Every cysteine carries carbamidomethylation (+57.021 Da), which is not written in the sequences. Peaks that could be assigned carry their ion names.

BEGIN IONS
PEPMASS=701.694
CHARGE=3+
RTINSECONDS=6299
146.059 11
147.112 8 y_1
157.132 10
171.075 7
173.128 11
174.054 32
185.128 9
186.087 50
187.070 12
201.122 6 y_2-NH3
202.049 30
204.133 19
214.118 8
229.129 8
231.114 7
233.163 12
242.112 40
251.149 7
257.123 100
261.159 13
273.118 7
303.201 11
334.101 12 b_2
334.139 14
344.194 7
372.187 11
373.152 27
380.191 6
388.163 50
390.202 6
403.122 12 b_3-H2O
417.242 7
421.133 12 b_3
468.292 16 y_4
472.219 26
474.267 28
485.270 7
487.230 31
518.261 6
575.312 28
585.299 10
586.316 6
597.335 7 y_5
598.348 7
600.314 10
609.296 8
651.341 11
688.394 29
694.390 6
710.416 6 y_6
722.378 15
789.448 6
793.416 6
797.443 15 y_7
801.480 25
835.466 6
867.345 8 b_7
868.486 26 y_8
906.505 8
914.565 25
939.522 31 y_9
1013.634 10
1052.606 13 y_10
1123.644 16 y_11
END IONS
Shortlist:
1. W[Dioxidation]DSLGEFLALAASLEHLAK: 0.90
PTMs: dioxidation on W1; Calculated monoisotopic mass: 2102.0684 Da; Intensity explained: 18%; Protein match: Isocitrate dehydrogenase [NADP] (idh, A0A0K2G8E9); Protein positions: 602-620; Taxon: Nitrospira moscoviensis; Neutral mass: 2102.060 Da; Order not shown by the fragments: W1-D2, L4-F7, H16-A18

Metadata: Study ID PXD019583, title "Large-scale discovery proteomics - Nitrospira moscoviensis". The biological source of the sample is Nitrospira moscoviensis. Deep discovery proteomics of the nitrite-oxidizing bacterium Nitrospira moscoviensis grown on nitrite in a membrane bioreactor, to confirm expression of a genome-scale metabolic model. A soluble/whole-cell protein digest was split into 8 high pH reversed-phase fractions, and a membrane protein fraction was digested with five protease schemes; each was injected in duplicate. The sample: run type: fraction series; strain: M-1; genome: NZ_CP011801.1; material: cells; medium: NOB mineral salts medium with nitrite; setting: membrane bioreactor, steady state; extract: soluble protein fraction, high pH reversed-phase fractionated; fraction: high pH fraction 8. The digestion used trypsin. Acquisition was done on Q Exactive.